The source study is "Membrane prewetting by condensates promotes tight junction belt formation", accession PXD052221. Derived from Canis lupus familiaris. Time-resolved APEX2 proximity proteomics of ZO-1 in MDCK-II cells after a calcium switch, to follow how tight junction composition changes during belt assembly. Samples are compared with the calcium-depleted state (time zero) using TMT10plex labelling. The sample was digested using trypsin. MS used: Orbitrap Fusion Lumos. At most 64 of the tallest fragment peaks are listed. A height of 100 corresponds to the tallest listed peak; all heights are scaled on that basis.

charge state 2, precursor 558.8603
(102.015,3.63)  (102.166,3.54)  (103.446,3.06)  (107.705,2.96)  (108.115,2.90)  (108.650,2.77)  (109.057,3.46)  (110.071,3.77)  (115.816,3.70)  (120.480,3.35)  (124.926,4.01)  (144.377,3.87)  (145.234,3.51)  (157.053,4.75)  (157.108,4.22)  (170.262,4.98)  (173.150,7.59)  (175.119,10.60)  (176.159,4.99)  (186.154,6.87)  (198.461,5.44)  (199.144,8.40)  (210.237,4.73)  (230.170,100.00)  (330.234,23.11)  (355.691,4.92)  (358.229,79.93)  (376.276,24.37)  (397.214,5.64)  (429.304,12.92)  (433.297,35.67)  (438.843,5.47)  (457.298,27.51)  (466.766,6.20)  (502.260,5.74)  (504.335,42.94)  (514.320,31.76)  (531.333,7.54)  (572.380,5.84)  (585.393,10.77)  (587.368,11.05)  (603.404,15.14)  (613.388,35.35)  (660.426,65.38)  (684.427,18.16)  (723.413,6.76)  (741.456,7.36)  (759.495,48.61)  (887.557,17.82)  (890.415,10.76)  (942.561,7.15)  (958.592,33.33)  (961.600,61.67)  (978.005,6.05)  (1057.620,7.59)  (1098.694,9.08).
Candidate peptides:
#1 [TMT6plex]-QVGVAGK[TMT6plex]	99%
Formula: C44[13C]8H91N11[15N]2O13
Calculated mass: 1115.7068 Da
Explained intensity: 64%
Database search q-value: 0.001
From protein: Iron-responsive element-binding protein 2 (IREB2, A0A8C0MSG6)
Residues: 346-352
Taxon: Canis lupus
Order not shown by the fragments: none
Peak annotations: 376.276 y1, 433.297 y2, 504.335 y3, 603.404 y4, 660.426 y5, 759.495 y6, 358.229 b1, 457.298 b2, 514.320 b3, 613.388 b4, 684.427 b5, 585.393 y4-H2O, 330.234 a1, 429.304 a2, 230.170 whole tag